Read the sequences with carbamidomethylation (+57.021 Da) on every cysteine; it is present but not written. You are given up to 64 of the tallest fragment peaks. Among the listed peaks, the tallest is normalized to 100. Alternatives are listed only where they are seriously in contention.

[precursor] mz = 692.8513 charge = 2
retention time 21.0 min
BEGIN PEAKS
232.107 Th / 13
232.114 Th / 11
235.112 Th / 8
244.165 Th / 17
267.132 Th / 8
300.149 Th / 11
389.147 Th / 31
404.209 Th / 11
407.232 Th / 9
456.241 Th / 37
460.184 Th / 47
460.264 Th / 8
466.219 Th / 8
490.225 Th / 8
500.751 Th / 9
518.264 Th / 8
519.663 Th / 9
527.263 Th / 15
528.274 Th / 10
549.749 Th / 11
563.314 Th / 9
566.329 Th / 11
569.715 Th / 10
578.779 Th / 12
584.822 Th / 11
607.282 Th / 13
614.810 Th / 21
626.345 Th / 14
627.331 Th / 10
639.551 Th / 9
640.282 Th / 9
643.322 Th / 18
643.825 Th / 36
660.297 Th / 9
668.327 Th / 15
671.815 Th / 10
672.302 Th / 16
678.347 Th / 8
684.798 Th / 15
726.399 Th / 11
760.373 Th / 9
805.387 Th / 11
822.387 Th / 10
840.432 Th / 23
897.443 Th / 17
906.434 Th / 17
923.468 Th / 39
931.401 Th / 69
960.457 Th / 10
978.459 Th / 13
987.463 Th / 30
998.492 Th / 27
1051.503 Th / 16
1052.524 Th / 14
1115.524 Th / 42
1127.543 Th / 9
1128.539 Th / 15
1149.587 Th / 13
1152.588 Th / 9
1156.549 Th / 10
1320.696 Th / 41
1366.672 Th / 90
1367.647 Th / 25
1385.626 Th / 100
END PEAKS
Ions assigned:
- y4, 527.263
- y9-NH3++, 549.749
- y10++, 614.810
- y5, 626.345
- y11++, 643.322
- b6, 660.297
- y7, 840.432
- y8-CH4SO, 923.468
- b9-NH3, 978.459
- y8, 987.463
- y9, 1115.524
Rank 1: VGLQM(+15.99)DVVHQSR (0.99)
Modifications: oxidation on M5
Mass error: -3.5 ppm
Share of listed intensity explained: 19%
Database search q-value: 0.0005
Observed mass: 1383.688 Da
Residues the ladder does not order: H9-R12

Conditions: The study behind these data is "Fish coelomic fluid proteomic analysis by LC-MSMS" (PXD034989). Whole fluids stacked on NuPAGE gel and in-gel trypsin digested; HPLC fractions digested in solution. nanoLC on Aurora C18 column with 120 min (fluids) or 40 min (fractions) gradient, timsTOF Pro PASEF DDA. Digestion of the proteins employed trypsin. Instrument for these spectra: timsTOF Pro.